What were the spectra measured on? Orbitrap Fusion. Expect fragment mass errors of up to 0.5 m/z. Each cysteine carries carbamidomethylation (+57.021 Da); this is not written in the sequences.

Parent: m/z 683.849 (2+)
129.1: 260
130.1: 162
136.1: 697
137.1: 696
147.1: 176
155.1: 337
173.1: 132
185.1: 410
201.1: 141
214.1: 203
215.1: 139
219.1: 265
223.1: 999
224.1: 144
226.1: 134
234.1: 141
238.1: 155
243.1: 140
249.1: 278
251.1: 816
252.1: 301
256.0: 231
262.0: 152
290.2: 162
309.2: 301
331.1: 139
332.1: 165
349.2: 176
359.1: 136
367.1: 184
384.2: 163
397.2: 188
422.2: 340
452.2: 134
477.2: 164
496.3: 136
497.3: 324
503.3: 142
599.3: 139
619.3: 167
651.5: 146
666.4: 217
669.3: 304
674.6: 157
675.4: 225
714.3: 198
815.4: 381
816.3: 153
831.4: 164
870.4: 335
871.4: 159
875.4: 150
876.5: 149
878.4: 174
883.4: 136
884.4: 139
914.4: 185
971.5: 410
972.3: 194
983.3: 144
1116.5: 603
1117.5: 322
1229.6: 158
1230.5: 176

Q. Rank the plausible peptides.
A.
1) HLSCTVGDLQTK(+8.01) (0.99)

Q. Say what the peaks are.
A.
155.1: y1+
223.1: a2+
238.1: y2-H2O+
251.1: b2+
256.0: y2+
367.1: y3-NH3+
384.2: y3+
497.3: y4+
599.3: b5+
669.3: y6+
870.4: b8+
871.4: b8+ isotope
983.3: b9+
1116.5: y10+
1117.5: y10+ isotope
1229.6: y11+